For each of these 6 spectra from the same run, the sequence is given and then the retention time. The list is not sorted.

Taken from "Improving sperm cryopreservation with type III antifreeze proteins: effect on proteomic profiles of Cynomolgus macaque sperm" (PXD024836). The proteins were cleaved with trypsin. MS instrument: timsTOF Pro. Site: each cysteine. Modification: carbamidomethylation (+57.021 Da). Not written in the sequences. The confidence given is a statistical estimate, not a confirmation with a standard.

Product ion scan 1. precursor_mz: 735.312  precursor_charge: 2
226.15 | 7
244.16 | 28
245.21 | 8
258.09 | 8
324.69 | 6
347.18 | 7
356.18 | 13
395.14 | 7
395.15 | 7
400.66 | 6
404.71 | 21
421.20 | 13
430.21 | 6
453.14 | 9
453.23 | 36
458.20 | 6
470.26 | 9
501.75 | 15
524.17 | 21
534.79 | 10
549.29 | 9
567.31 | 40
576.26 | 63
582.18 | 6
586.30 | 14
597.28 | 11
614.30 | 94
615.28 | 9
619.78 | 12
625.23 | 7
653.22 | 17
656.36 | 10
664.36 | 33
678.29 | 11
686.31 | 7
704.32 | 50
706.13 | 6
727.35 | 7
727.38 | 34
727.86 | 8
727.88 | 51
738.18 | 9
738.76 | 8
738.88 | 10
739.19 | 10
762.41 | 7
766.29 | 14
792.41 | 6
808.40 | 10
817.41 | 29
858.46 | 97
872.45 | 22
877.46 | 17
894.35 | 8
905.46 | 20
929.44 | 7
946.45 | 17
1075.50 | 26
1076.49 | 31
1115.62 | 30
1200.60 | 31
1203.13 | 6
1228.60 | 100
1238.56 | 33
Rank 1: ACYEEIQSQADR, probability 0.99
Peak labels:
- 576.26: y5
- 704.32: y6
- 817.41: y7
- 946.45: y8
- 1075.50: y9
- 1238.56: y10
- 619.78: y10^2+
- 395.14: b3
- 524.17: b4
- 653.22: b5
- 766.29: b6
- 894.35: b7
- 686.31: y6-H2O
- 929.44: y8-NH3
- 453.14: internal CYE
- 582.18: internal CYEE
Recorded at 12.3 min

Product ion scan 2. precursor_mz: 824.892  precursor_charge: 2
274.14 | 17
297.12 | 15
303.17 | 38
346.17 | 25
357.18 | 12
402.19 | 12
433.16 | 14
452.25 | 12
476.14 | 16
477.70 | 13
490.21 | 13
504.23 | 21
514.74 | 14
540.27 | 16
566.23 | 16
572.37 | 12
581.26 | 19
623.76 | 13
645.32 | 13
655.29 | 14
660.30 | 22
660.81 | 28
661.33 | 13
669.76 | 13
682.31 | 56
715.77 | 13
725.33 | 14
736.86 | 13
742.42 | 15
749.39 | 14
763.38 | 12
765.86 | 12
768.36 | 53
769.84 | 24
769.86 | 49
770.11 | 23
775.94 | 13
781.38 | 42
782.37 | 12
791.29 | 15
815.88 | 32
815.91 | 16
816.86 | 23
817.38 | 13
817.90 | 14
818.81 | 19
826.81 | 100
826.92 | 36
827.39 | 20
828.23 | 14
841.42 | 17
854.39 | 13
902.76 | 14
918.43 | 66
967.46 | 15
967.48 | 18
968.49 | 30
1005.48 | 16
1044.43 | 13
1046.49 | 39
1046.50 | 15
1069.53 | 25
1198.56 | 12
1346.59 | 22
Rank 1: LSESSVQHVTYDQR, probability 0.99
Peak labels:
- 303.17: y2
- 581.26: y4
- 682.31: y5
- 781.38: y6
- 918.43: y7
- 1046.50: y8
- 660.30: y11^2+
- 768.36: y13^2+
- 504.23: b5
- 967.48: b9
- 1346.59: b12
- 763.38: y6-H2O
- 514.74: y8-H2O^2+
- 815.88: precursor-H2O^2+
- 274.14: internal SSV
- 402.19: internal SSVQ
- 660.81: y11^2+ M+1
Recorded at 27.3 min

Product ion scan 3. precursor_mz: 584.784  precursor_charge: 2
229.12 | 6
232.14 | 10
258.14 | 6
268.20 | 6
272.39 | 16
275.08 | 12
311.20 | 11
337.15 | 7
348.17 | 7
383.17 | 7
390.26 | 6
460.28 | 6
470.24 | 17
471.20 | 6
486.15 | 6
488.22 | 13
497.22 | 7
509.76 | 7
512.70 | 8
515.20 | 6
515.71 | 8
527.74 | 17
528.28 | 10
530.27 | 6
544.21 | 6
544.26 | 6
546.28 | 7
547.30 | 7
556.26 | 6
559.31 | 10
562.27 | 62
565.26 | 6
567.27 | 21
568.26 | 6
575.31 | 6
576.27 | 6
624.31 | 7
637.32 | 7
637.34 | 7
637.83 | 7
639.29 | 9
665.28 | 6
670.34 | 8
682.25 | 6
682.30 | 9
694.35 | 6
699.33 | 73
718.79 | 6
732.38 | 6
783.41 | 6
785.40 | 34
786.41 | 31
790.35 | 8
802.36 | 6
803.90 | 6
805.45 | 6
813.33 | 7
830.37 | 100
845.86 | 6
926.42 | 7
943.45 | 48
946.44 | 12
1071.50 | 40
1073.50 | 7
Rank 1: PQIMHGCGIR, probability 0.99
Peak labels:
- 562.27: y5
- 699.33: y6
- 830.37: y7
- 943.45: y8
- 1071.50: y9
- 470.24: b4
- 488.22: y4-NH3
- 682.30: y6-NH3
- 813.33: y7-NH3
- 926.42: y8-NH3
- 527.74: y9-NH3^2+
- 311.20: a3
- 576.27: precursor-NH3^2+
- 275.08: internal GCG
- 486.15: internal MHGC
Recorded at 28.2 min

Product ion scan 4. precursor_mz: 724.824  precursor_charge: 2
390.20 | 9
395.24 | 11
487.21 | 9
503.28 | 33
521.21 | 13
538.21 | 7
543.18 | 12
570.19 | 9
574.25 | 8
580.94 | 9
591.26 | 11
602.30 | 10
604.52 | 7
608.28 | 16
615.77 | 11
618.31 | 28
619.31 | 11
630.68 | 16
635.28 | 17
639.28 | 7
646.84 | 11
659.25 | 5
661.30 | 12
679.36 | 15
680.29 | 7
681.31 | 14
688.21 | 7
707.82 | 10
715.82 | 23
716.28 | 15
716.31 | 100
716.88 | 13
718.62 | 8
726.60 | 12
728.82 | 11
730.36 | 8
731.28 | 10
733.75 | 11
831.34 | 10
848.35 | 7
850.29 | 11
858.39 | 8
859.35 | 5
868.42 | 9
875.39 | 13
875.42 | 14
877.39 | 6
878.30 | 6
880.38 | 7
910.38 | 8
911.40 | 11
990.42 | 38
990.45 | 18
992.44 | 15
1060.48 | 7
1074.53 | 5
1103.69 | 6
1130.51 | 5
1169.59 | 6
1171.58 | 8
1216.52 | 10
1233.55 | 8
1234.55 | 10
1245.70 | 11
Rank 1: SQDKDQEDLQSR, probability 0.99
Peak labels:
- 390.20: y3
- 503.28: y4
- 618.31: y5
- 875.42: y7
- 990.45: y8
- 1233.55: y10
- 681.31: y11^2+
- 574.25: b5
- 831.34: b7
- 858.39: y7-NH3
- 487.21: y8-NH3^2+
- 1216.52: y10-NH3
- 608.28: y10-H2O^2+
- 521.21: b9-H2O^2+
- 715.82: precursor-H2O^2+
- 716.31: precursor-NH3^2+
- 1234.55: y10 M+1
Recorded at 8.5 min

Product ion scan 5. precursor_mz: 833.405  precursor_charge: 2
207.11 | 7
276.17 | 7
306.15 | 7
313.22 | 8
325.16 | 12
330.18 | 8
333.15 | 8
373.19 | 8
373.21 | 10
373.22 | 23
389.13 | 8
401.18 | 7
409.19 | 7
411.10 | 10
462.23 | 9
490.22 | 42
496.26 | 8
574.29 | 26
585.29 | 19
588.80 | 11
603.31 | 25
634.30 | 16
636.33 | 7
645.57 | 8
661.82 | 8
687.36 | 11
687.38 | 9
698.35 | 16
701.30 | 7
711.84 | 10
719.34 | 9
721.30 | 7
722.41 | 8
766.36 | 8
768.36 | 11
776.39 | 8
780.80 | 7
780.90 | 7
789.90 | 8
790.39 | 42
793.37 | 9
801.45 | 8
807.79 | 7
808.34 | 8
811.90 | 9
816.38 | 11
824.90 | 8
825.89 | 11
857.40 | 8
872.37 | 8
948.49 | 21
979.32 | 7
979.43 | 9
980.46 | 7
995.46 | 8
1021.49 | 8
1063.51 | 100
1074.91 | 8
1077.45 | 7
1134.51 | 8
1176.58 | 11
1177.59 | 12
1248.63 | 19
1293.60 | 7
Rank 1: SPSFAIDNFLSNPTR, probability 0.99
Peak labels:
- 276.17: y2
- 373.22: y3
- 574.29: y5
- 687.38: y6
- 948.49: y8
- 1063.51: y9
- 1176.58: y10
- 588.80: y10^2+
- 789.90: y14^2+
- 490.22: b5
- 603.31: b6
- 979.43: b9
- 1293.60: b12
- 780.90: y14-H2O^2+
- 401.18: b4-H2O
- 585.29: b6-H2O
- 462.23: a5
- 824.90: precursor-NH3^2+
- 1177.59: y10 M+1
Recorded at 59.1 min

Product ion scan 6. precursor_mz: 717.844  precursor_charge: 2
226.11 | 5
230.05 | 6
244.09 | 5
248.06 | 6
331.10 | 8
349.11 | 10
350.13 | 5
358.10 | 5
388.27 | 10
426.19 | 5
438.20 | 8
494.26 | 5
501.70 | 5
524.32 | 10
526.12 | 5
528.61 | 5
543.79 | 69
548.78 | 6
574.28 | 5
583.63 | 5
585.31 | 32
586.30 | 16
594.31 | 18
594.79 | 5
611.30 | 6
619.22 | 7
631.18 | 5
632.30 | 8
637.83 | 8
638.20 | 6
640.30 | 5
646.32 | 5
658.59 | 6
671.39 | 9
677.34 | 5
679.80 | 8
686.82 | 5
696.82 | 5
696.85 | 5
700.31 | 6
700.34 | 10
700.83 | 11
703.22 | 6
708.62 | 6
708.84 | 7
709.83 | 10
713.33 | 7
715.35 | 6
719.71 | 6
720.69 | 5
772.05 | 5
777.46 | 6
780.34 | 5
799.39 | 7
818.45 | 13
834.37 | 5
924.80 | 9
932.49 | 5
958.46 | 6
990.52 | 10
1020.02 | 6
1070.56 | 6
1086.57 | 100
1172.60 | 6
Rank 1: CSTPGNFFHVLR, probability 0.99
Peak labels:
- 524.32: y4
- 671.39: y5
- 818.45: y6
- 932.49: y7
- 1086.57: y9
- 543.79: y9^2+
- 594.31: y10^2+
- 637.83: y11^2+
- 349.11: b3
- 585.31: y10-H2O^2+
- 331.10: b3-H2O
- 708.84: precursor-H2O^2+
Recorded at 36.3 min